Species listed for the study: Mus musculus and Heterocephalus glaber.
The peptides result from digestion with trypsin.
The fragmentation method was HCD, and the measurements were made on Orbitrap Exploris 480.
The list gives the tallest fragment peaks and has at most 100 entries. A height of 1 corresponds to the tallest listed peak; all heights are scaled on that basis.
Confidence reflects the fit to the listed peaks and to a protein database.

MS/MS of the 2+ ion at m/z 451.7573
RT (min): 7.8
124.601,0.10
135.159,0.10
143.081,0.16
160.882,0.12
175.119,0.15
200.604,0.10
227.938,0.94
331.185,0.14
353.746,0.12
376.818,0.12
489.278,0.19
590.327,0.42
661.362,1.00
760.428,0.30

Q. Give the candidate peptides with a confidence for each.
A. AAVATDAKR
Estimated probability: 99%

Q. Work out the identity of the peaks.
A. 143.081: b2 | 175.119: y1 | 331.185: y6++ | 489.278: y4 | 590.327: y5 | 661.362: y6 | 760.428: y7

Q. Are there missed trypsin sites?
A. 1 left uncut: after K8.

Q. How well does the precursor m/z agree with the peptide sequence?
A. Calculated m/z 451.7563 implies an error of +2.1 ppm.